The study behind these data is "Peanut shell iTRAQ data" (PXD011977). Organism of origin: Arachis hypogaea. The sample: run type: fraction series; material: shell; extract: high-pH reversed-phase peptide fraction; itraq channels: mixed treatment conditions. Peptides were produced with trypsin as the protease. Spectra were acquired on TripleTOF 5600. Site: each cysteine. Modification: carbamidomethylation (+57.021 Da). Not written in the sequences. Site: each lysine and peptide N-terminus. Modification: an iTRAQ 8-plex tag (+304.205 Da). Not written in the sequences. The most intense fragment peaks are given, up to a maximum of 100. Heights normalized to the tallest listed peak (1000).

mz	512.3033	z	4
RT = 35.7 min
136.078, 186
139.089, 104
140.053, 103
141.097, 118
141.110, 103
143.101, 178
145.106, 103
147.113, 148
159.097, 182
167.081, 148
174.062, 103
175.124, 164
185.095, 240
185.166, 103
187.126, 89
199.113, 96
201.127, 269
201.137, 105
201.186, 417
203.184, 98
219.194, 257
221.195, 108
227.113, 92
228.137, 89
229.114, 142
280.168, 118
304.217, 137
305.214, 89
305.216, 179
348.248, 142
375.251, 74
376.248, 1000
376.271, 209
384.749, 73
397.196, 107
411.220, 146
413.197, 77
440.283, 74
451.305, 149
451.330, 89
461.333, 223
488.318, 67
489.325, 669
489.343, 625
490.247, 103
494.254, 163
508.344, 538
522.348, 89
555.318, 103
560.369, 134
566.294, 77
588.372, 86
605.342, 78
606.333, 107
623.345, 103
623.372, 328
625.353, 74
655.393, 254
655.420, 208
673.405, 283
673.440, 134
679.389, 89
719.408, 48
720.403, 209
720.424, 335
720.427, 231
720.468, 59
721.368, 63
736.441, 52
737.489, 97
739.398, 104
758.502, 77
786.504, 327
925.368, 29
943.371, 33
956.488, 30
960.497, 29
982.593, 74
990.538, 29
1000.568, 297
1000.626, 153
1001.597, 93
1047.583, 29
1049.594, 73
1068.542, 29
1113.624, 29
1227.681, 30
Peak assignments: b1 (376.25); b2 (489.33); y2 (508.34); y4 (720.42); y3 (623.37); b5 (786.50); b4 (673.41); a2 (461.33); b4-H2O (655.42); a1 (348.25); y3-NH3 (606.33); intact tag (305.21); internal PSLVDI (625.35); b7-H2O (982.59)
Top hit: ALPSLVDINVPDGK (99%)
Modifications: only the fixed ones | Precursor error: -6.9 ppm | Matched intensity: 33% | Stretches of unproven order: P3-S4, V6-V10, G13-K14